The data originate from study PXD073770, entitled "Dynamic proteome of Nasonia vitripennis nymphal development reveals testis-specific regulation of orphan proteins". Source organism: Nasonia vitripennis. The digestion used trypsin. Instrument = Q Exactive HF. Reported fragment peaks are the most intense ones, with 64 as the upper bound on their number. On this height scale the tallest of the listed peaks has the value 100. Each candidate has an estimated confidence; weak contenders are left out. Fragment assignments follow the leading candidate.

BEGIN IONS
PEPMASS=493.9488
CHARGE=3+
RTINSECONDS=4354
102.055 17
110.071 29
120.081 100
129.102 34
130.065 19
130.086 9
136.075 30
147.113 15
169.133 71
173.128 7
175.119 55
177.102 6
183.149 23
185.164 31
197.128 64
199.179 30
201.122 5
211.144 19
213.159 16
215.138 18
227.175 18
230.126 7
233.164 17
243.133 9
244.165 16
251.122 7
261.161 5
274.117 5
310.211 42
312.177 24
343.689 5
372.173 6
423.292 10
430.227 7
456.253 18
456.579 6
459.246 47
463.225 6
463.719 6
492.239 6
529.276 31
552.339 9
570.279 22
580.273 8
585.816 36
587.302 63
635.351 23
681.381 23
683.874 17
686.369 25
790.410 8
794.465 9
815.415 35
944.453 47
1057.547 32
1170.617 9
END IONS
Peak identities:
175.119 y1 +R
312.177 y2 +H
459.246 y3 +F
230.126 y3(2+)
587.302 y4 +Q
686.369 y5 +V
343.689 y5(2+)
815.415 y6 +E
944.453 y7 +E
1057.547 y8 +L
529.276 y8(2+)
1170.617 y9 +I
585.816 y9(2+)
635.351 y10(2+) +V
683.874 y11(2+) +P
456.253 y11(3+)
211.144 b2 +LP
310.211 b3 +V
423.292 b4 +I
794.465 b7 +LEE
570.279 y4-NH3
463.719 y7-H2O(2+)
183.149 a2
169.133 int PV-CO
185.164 int VI-CO
197.128 int PV
199.179 int IL-CO
213.159 int VI
215.138 int LE-CO
227.175 int IL
243.133 int LE
372.173 int LEE
552.339 int PVILE
681.381 int PVILEE
102.055 immonium E
110.071 immonium H
120.081 immonium F
Likeliest peptide: LPVILEEVQFHR [confident]
Modified residues: none
Error: +0.0 ppm
Cleavages seen: 11 of 11
Protein match: Fatty acid synthase (100121447, A0A7M7GC03)
Protein positions: 931-942
Protein's organism: Nasonia vitripennis